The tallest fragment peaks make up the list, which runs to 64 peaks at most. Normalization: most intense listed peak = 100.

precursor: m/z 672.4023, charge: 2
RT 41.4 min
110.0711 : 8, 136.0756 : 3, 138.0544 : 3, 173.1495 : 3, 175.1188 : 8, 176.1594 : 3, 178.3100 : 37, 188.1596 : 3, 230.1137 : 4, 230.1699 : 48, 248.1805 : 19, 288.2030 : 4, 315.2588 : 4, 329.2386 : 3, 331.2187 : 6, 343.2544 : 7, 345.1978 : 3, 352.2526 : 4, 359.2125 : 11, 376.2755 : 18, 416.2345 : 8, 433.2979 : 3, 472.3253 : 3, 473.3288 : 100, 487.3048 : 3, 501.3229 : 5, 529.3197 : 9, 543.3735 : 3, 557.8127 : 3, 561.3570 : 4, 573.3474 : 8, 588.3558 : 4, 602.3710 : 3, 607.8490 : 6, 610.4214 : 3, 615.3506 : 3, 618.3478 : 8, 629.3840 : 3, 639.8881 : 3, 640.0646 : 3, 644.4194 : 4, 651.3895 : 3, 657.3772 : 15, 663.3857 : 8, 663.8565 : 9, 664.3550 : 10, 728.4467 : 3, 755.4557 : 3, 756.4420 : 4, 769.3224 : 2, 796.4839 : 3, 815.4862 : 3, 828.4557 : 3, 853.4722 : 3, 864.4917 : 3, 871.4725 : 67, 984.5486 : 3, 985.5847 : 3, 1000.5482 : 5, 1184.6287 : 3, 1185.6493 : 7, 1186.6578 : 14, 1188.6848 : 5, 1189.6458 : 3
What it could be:
1) [TMT6plex]-EGLQVDPK[TMT6plex] | 99%
Monoisotopic mass: 1342.7862 Da | Cleavages seen: 7 of 7 | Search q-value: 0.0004 | Residues the ladder does not order: none
Peaks accounted for:
| m/z | ion |
|---|---|
| 230.1699 | cleaved tag |
| 331.2187 | a1 |
| 359.2125 | b1 |
| 376.2755 | y1 |
| 416.2345 | b2 |
| 473.3288 | y2 |
| 501.3229 | a3 |
| 529.3197 | b3 |
| 588.3558 | y3 |
| 629.3840 | a4 |
| 657.3772 | b4 |
| 728.4467 | a5 |
| 756.4420 | b5 |
| 815.4862 | y5 |
| 871.4725 | b6 |
| 985.5847 | y7 |

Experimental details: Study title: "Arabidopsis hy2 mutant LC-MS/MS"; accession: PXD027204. Origin (species): Arabidopsis thaliana. Recorded for this sample: strain: Col-4; material: seedlings; genotype: wild type; medium: half-strength Murashige and Skoog, 1% sucrose, agar; fraction: 5. Digestion: trypsin. MS instrument: Orbitrap Fusion Lumos | fragmentation: HCD.